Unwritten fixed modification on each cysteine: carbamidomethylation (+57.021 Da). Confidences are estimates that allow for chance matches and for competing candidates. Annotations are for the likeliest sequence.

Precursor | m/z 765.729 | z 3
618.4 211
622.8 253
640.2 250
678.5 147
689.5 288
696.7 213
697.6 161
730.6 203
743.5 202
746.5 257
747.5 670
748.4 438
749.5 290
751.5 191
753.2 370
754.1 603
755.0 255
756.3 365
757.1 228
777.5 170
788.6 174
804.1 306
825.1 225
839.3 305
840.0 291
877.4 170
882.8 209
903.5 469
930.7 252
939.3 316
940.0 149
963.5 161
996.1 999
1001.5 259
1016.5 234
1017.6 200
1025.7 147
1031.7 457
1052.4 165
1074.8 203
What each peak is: 618.4 y6 | 689.5 y7 | 788.6 y8 | 903.5 y9 | 1016.5 y10 | 963.5 b8 | 754.1 b14 2+ | 804.1 b15 2+ | 839.3 b16 2+ | 882.8 b17 2+ | 939.3 b18 2+ | 996.1 b19 2+ | 1031.7 b20 2+
Candidates: {"IFQDKEAMMGGALDVASLIASK": "very strong, 99%"}
Modifications: none; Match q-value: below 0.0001; Protein: Delta(3,5)-Delta(2,4)-dienoyl-CoA isomerase, mitochondrial (A0A8W8HWJ5); Neutral mass: 2294.165 Da; Order taken from the database: I1-M8, M9-A12, S21-K22

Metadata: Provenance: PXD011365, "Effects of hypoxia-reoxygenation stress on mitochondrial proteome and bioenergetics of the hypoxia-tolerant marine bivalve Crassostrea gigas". Species of origin: Magallana gigas. Sample details: material: gill mitochondria; extract: phosphoprotein-enriched mitochondrial proteins. Digestion: trypsin. MS2 resolution: low (0.5 m/z tolerance).